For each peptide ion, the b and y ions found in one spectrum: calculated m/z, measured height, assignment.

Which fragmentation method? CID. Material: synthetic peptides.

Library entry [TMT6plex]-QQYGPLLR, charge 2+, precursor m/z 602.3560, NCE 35
175.119	20	y1
249.674	1	y4++
288.203	5	y2
358.229	43	b1
359.716	8	y6++
401.287	2	y3
486.287	38	b2
498.340	9	y4
555.361	29	y5
649.351	31	b3
706.372	63	b4
718.425	28	y6
803.425	7	b5
846.483	58	y7
916.509	60	b6
1029.593	100	b7

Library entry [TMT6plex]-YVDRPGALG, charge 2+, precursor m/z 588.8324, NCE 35
189.123	2	y2
382.219	20	b4++
393.234	22	b1
414.235	15	y5
430.745	3	b5++
459.256	5	b6++
492.302	15	b2
494.774	17	b7++
551.316	47	b8++
570.336	100	y6
607.329	89	b3
685.363	14	y7
763.430	15	b4
784.431	32	y8
917.504	1	b6
988.541	3	b7

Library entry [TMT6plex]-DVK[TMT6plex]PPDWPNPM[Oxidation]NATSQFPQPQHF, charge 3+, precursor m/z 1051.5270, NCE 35
303.145	3	y2
345.197	10	b1
401.265	3	b3++
444.266	3	b2
449.792	3	b4++
450.722	1	y7++
528.257	24	y4
555.832	100	b6++
558.267	3	y9++
648.871	19	b7++
697.398	4	b8++
753.368	34	y6
754.419	41	b9++
774.849	1	y13++
801.523	36	b3
802.945	11	b10++
823.375	13	y14++
876.463	7	b11++
898.576	1	b4
900.436	17	y7
928.923	11	y16++
933.485	10	b12++
969.003	26	b13++
1019.527	14	b14++
1021.963	11	y17++
1028.495	3	y8
1063.043	3	b15++
1110.656	46	b6
1115.527	11	y9
1127.072	20	b16++
1128.002	6	y19++
1176.529	10	y20++
1200.607	41	b17++
1216.575	11	y10
1287.612	6	y11
1296.735	24	b7
1313.162	36	b19++
1355.158	1	y21++
1393.788	3	b8
1401.655	6	y12
1404.692	6	y22++
1425.718	9	b21++
1507.831	17	b9
1645.743	7	y14
1759.786	3	y15
1856.839	3	y16

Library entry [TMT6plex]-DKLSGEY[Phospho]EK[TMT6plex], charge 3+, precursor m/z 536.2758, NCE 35
293.692	1	b3++
337.208	5	b4++
345.197	2	b1
365.718	6	b5++
374.678	6	y3++
376.276	43	y1
430.240	48	b6++
439.199	19	y4++
467.710	100	y5++
473.292	23	b2
505.318	43	y2
511.226	78	y6++
551.755	23	b7++
567.768	14	y7++
586.376	50	b3
616.276	18	b8++
631.815	2	y8++
673.408	53	b4
730.430	18	b5
748.348	41	y3
859.472	8	b6
877.391	2	y4
934.412	5	y5
1021.444	2	y6

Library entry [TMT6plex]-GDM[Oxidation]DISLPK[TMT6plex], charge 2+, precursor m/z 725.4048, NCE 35
287.192	3	b1
376.276	7	y1
402.219	34	b2
473.328	100	y2
549.254	2	b3
586.413	11	y3
664.281	51	b4
673.445	24	y4
777.365	14	b5
786.529	76	y5
864.397	11	b6
901.556	5	y6
977.481	39	b7
1048.591	15	y7
1163.618	2	y8

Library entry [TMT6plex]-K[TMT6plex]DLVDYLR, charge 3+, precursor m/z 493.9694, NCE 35
175.119	7	y1
294.218	3	b1++
351.731	71	b2++
408.273	9	b3++
451.266	50	y3
457.807	7	b4++
515.321	100	b5++
566.293	3	y4
596.853	28	b6++
653.395	18	b7++
665.362	4	y5
778.446	18	y6
893.473	2	y7

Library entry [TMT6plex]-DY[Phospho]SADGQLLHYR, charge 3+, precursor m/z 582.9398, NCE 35
169.595	1	y2++
175.119	17	y1
238.124	17	y3++
338.182	39	y2
345.197	11	b1
351.208	10	y5++
415.238	11	y6++
443.748	63	y7++
475.241	100	y3
501.262	47	y8++
536.780	24	y9++
588.325	47	y4
675.259	28	b3
701.409	62	y5
705.319	31	b10++
746.296	44	b4
786.850	32	b11++
829.468	4	y6
861.323	87	b5
886.489	9	y7
918.344	57	b6
1001.516	7	y8
1046.403	21	b7
1159.585	5	y10
1272.571	6	b9

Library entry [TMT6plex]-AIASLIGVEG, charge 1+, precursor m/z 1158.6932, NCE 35
414.291	6	b2
485.328	10	b3
572.361	18	b4
685.445	40	b5
798.529	58	b6
855.550	47	b7
954.619	78	b8
1083.661	100	b9

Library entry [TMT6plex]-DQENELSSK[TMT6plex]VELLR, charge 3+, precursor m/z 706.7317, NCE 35
288.203	2	y2
345.197	22	b1
401.287	22	y3
473.256	11	b2
493.832	3	y6++
530.330	6	y4
537.348	8	y7++
580.864	12	y8++
602.298	20	b3
629.398	8	y5
637.406	56	y9++
716.341	11	b4
745.399	28	b9++
758.948	33	y11++
794.933	27	b10++
823.470	11	y12++
845.384	53	b5
859.454	100	b11++
887.499	44	y13++
915.996	56	b12++
958.468	17	b6
972.538	45	b13++
986.656	6	y6
1045.500	5	b7
1073.688	3	y7
1132.532	2	b8
1160.720	8	y8
1273.804	2	y9